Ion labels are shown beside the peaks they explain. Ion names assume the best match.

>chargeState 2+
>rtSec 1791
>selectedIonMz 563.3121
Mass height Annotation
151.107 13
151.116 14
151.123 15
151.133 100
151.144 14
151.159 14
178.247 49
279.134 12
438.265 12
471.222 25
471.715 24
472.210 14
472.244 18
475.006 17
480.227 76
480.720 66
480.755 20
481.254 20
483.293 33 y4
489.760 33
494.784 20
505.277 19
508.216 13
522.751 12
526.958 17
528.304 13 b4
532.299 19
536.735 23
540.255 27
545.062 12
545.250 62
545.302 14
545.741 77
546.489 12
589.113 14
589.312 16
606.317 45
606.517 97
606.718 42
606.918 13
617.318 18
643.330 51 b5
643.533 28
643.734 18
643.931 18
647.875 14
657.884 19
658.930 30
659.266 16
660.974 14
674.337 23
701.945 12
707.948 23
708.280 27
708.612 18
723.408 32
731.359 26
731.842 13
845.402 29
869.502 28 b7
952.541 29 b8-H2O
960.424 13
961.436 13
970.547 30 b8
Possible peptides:
- GRWKDILTH (90%)
Monoisotopic mass: 1124.6091 Da
Bonds covered: 4 of 8
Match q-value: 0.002
Protein: Chromodomain-helicase-DNA-binding protein 6 (CHD6, Q8TD26)
Species: Homo sapiens
Neutral mass: 1124.610 Da
Stretches of unproven order: G1-K4

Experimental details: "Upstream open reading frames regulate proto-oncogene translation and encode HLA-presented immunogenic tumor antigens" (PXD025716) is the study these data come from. The sample material stems from Homo sapiens. Sample conditions: material: CD34-enriched hematopoietic progenitor cells from mobilized blood; clinical group: benign (no hematological malignancy); extract: HLA class I peptides (W6/32 immunoaffinity); method: nano-LC-MS/MS, Orbitrap Fusion Lumos, CID, positive. No protease digestion was performed before the peptides were measured. Peptides were fragmented with CID.